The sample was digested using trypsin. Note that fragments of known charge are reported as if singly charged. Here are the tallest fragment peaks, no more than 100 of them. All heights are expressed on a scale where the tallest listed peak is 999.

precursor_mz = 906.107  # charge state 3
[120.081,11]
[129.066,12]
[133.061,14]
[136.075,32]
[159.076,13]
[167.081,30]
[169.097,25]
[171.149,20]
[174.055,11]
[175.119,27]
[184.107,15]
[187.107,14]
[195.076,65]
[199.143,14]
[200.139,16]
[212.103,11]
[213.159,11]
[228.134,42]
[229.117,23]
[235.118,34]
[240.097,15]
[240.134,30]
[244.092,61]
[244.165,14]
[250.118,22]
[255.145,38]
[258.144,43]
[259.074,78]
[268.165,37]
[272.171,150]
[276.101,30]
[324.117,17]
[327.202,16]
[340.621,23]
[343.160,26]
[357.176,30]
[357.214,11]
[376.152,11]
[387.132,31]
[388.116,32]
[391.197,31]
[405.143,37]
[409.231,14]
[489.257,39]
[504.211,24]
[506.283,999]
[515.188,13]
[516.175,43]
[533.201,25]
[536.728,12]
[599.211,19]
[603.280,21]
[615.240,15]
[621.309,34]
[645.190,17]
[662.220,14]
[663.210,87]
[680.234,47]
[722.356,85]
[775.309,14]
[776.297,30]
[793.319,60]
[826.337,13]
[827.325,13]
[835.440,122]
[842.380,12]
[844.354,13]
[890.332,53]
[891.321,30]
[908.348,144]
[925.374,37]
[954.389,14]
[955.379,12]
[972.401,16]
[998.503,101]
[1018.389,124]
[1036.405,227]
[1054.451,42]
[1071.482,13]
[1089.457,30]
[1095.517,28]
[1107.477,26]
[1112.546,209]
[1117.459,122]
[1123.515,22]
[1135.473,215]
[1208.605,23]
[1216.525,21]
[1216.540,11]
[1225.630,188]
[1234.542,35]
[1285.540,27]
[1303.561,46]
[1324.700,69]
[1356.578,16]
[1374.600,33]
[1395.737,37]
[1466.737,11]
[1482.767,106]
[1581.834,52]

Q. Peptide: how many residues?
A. 23 residues in total.

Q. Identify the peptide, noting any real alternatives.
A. QM[Oxidation]EQM[Oxidation]LDQVVSAVLNYLTDPHPR - confident

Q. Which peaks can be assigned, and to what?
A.
136.075 → Y immonium
159.076 → SA internal
169.097 → VS-H2O internal
171.149 → VV-CO internal
175.119 → y1
187.107 → VS internal
199.143 → VV internal
200.139 → QV-CO internal
212.103 → b2-CH4SO
213.159 → VL internal
228.134 → QV internal
229.117 → LD internal
235.118 → PH internal
240.134 → VSA-H2O internal
244.092 → DQ internal
255.145 → y2-NH3
258.144 → VSA internal
259.074 → b2-NH3
272.171 → y2
276.101 → b2
327.202 → QVV internal
343.160 → DQV internal
357.176 → LDQ internal
357.214 → VVSA internal
376.152 → M[Oxidation]LD internal
387.132 → b3-H2O
388.116 → b3-NH3
391.197 → LNY internal
405.143 → b3
409.231 → y3
489.257 → y4-NH3
504.211 → QM[Oxidation]LD internal
506.283 → y4
515.188 → b4-H2O
516.175 → b4-NH3
533.201 → b4
621.309 → y5
662.220 → b5-H2O
663.210 → b5-NH3
680.234 → b5
722.356 → y6
775.309 → b6-H2O
776.297 → b6-NH3
793.319 → b6
835.440 → y7
844.354 → b7-CH4SO
890.332 → b7-H2O
891.321 → b7-NH3
908.348 → b7
972.401 → b8-CH4SO
998.503 → y8
1018.389 → b8-H2O
1036.405 → b8
1071.482 → b9-CH4SO
1095.517 → y9-NH3
1107.477 → a9
1112.546 → y9
1117.459 → b9-H2O
1135.473 → b9
1208.605 → y10-NH3
1216.540 → b10-H2O
1225.630 → y10
1234.542 → b10
1303.561 → b11-H2O
1324.700 → y11
1374.600 → b12-H2O
1395.737 → y12
1482.767 → y13
1581.834 → y14

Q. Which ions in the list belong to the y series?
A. y1, y2, y3, y4, y5, y6, y7, y8, y9, y10, y11, y12, y13 and y14.

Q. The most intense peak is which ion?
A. m/z 506.283 is due to y4, that is, the last 4 residues (PHPR), charge 1+.

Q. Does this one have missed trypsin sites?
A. None present.

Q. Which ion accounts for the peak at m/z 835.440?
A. The ion y7 gives the peak at m/z 835.440; it corresponds to the last 7 residues (LTDPHPR), charge 1+.